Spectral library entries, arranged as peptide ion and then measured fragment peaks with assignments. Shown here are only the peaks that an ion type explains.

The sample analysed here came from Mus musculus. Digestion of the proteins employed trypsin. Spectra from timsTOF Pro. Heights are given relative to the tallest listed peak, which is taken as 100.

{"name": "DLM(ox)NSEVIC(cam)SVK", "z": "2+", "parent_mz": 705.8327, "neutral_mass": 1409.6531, "peak_mz": [201.125, 262.084, 333.212, 358.147, 361.152, 375.169, 376.155, 490.201, 493.244, 559.216, 560.208, 577.229, 582.779, 606.330, 787.327, 788.313, 834.438, 901.399, 903.469, 918.424, 921.471, 1018.490, 1035.514, 1165.526, 1182.550, 1278.613, 1410.659], "intensity": [5, 3, 8, 3, 3, 3, 29, 8, 64, 5, 12, 19, 7, 59, 10, 5, 53, 5, 7, 9, 58, 14, 100, 55, 83, 14, 65], "assignment": ["a2", "internal M(ox)N", "y3", "b3-H2O", "internal IC(cam)S", "internal LM(ox)N", "b3", "b4", "y4", "b5-H2O", "b5-NH3", "b5", "y10-H2O++", "y5", "b7-H2O", "b7-NH3", "y7", "b8-NH3", "y8-H2O", "b8", "y8", "y9-NH3", "y9", "y10-NH3", "y10", "y11-NH3", "p"]}
Estimated confidence: very high, 99%

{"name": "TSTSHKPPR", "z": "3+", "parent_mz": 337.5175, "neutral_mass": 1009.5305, "peak_mz": [225.098, 249.165, 255.144, 266.161, 272.172, 331.517, 351.214, 369.224, 403.217, 455.250, 480.291, 497.320, 634.377, 703.401, 721.409, 822.459], "intensity": [2, 2, 4, 3, 12, 3, 7, 100, 4, 25, 4, 85, 13, 29, 47, 10], "assignment": ["internal SH", "y4++", "y2-NH3", "internal HK", "y2", "p-H2O+++", "y3-H2O", "y3", "y7-NH3++", "y8++", "y4-NH3", "y4", "y5", "y6-H2O", "y6", "y7"]}
Estimated confidence: very high, 99%